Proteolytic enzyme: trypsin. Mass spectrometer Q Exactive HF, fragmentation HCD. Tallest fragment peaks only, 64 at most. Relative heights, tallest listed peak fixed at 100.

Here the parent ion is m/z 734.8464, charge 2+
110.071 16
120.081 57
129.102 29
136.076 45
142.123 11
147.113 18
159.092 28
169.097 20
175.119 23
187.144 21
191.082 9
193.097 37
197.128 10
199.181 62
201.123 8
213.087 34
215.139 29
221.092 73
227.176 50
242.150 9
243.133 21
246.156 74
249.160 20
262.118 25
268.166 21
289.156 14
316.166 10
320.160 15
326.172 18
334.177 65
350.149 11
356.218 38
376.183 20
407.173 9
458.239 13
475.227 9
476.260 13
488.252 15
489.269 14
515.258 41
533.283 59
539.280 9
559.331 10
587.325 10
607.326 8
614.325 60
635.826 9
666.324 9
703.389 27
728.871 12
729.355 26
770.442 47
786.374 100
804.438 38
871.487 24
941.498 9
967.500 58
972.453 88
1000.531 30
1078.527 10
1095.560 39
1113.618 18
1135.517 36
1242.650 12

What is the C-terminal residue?
R (arginine).

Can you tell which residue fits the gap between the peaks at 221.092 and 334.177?
Here the gap is 113.085, a match for leucine or isoleucine (L/I) with its residue mass of 113.084.

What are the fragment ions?
  175.12 y1 +R
  246.16 y2 +A
  458.24 y4 +PD
  515.26 y5 +G
  614.33 y6 +V
  729.36 y7 +D
  786.37 y8 +G
  972.45 y9 +W
  1135.52 y10 +Y
  221.09 b2 +GY
  334.18 b3 +L
  316.17 b3-H2O
  193.10 a2
  407.17 internal-YWG
  136.08 Imm-Y
  159.09 Imm-W

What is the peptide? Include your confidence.
GYLYWGDVGPDAR
Probability correct: 99%
Further peaks fit a co-eluting peptide: LLEIETPALINDK, 2+, precursor 734.92. Ions: y1 147.11, b2 227.18, b3 356.22, y3 376.18, y4 489.27, y7 770.44, y8 871.49, y9 1000.53, y10 1113.62, y11 1242.65